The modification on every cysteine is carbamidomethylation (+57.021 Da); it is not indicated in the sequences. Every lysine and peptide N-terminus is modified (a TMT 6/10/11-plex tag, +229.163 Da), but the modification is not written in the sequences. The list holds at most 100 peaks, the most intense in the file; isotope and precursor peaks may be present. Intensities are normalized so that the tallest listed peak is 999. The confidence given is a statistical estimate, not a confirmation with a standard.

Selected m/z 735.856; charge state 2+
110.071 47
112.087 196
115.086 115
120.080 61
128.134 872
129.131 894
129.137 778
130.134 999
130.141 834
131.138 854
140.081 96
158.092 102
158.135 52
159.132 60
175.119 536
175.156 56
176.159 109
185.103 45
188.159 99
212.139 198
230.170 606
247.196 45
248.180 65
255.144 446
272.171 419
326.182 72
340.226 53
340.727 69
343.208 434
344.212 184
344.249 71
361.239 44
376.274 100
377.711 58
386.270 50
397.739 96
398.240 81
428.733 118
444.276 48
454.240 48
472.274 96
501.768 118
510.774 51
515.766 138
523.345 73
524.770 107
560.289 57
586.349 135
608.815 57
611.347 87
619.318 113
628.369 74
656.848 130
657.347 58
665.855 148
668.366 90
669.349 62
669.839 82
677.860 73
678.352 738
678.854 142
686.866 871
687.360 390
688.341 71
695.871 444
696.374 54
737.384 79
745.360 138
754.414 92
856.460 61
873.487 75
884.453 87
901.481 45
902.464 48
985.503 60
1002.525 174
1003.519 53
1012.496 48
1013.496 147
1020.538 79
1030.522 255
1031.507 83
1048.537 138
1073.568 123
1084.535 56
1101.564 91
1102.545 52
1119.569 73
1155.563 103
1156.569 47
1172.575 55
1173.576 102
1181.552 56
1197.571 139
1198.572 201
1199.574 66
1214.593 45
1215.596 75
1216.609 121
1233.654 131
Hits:
* NQRGS[Phospho]FEAPR (0.99)
Molecular formula: C56[13C]4H97N19[15N]O21P
Calculated mass: 1469.6979 Da
From protein: LIM domain-containing protein ajuba (AJUBA, Q96IF1)
Location: 75-84
Species: Homo sapiens
Neutral mass: 1469.697 Da
Annotation:
imm. R-NH3 112.087
imm. F 120.080
tag reporter 128.134
tag reporter 129.131
tag reporter 129.137
tag reporter 130.134
tag reporter 130.141
tag reporter 131.138
y(1)-NH3 158.092
y(1) 175.119
intact tag 230.170
y(2)-NH3 255.144
y(2) 272.171
y(3)-NH3 326.182
y(3) 343.208
y(3) isotope 344.212
b(5)-H3PO4++ 377.711
a(2) 444.276
y(4)-H2O 454.240
b(2) 472.274
b(7)-H3PO4++ 515.766
b(3)-NH3 611.347
y(5) 619.318
b(3) 628.369
b(4)-NH3 668.366
prec-H3PO4++ 686.866
y(6)-H3PO4 688.341
y(7)-H3PO4 745.360
b(5)-H3PO4 754.414
b(6)-H3PO4 901.481
b(7)-H3PO4 1030.522
b(8)-H3PO4 1101.564

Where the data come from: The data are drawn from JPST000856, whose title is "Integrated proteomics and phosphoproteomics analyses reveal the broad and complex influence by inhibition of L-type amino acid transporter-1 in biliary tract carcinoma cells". The specimen is from Homo sapiens. Sample details: strain: KKU-213; material: biliary tract cancer cells; extract: IMAC phosphopeptide enrichment. Cleaved with trypsin. Acquisition instrument: Q Exactive.